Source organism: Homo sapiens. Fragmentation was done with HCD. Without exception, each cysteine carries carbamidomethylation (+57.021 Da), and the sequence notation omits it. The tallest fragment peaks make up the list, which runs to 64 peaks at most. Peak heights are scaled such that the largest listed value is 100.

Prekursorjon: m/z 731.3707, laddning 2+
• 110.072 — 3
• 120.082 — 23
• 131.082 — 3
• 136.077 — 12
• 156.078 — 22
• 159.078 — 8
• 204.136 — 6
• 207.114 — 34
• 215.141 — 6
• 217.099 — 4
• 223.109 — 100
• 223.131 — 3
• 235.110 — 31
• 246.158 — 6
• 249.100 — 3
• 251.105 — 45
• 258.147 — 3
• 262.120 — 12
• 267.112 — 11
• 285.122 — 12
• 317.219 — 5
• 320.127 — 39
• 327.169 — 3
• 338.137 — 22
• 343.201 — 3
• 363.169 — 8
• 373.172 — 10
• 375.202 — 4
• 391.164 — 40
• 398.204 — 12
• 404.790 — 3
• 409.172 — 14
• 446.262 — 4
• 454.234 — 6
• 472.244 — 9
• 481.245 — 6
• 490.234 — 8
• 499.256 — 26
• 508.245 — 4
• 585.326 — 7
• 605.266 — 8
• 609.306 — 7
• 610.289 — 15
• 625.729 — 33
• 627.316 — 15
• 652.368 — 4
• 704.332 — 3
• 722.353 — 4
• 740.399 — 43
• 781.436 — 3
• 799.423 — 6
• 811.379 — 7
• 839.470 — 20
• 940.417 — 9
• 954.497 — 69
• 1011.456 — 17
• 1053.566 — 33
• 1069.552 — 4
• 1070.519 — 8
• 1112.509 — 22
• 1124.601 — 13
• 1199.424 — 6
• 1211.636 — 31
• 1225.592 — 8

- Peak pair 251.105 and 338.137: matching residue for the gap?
  That is a gap of 87.032, so it matches serine (S) (residue mass 87.032).

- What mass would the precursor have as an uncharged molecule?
  Computed: 1460.727 Da. Method: (m/z − 1.00728) × 2.

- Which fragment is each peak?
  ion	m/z
a2	223.109
y8	954.497
b2	251.105
y6	740.399
b4-H2O	391.164
b3-H2O	320.127
y9	1053.566
y11	1211.636
y4	499.256
b3	338.137
y1	156.078
y7	839.470
y5-NH3	610.289
y5	627.316
b4	409.172
y10	1124.601
y2	285.122
y3	398.204
immonium Y	136.077
y2-H2O	267.112
internal SAVD	373.172
internal QTLE	472.244
b5-H2O	490.234
internal SA	159.078
b6-H2O	605.266
y5-H2O	609.306
internal TL	215.141
y4-H2O	481.245
b5	508.245
internal SA-CO	131.082
b7-H2O	704.332
internal SAV	258.147
immonium H	110.072
internal LQT	343.201

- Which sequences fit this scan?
  SYSAVDVLQTLEH, 0.99

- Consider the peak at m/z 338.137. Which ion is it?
  At m/z 338.137: b3, corresponding to the first 3 residues (SYS), charge 1+.

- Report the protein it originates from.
  Malonyl-CoA-acyl carrier protein transacylase, mitochondrial (MCAT, Q8IVS2), residues 368 to 380.

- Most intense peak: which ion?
  Assignment for m/z 223.109: a2, i.e. the first 2 residues (SY), charge 1+, minus CO.

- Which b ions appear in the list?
  b2, b3, b4 and b5.